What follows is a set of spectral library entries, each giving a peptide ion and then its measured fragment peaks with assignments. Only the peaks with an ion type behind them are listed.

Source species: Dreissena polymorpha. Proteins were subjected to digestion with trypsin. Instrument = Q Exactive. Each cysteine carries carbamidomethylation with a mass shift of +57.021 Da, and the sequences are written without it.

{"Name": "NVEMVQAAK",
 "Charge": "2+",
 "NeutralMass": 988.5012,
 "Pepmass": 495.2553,
 "MZ": [72.081, 84.045, 84.081, 101.071, 102.055, 129.102, 130.086, 147.112, 186.123, 201.123, 214.118, 218.150, 289.186, 359.174, 399.234, 400.222, 417.246, 486.253, 516.315, 647.355, 776.394],
 "h": [39, 27, 67, 14, 29, 100, 31, 60, 87, 6, 15, 7, 13, 5, 5, 7, 9, 12, 8, 13, 22],
 "ion": ["immonium V", "immonium E-H2O", "immonium K-NH3", "immonium Q", "immonium E", "y1-H2O", "y1-NH3", "y1", "a2", "y2-NH3", "b2", "y2", "y3", "int. MVQ", "y4-H2O", "y4-NH3", "y4", "precursor-H2O^2", "y5", "y6", "y7"]}
Conf.: high, 90%

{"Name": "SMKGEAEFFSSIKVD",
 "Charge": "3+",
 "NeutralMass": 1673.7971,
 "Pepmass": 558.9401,
 "MZ": [120.081, 134.044, 147.077, 173.129, 175.072, 191.084, 201.087, 201.123, 207.113, 217.098, 235.110, 242.186, 258.108, 329.218, 341.253, 361.208, 416.253, 428.286, 474.292, 505.247, 533.243, 561.324, 604.280, 648.359, 733.318, 795.425, 862.377, 880.387],
 "h": [100, 1, 2, 7, 1, 1, 1, 3, 4, 1, 1, 6, 1, 1, 1, 12, 3, 3, 2, 3, 1, 5, 5, 9, 11, 3, 2, 6],
 "ion": ["immonium F", "y1", "int. SS-CO", "int. SI-CO", "int. SS", "a2", "int. EA", "int. SI", "int. FS-CO", "int. FS-H2O", "int. FS", "int. IK", "int. GEA", "int. SIK", "int. IKV", "y3", "int. SSIK", "int. SIKV", "y4", "a5", "b5", "y5", "b6", "y6", "b7", "y7", "b8-H2O", "b8"]}
Conf.: very high, 99%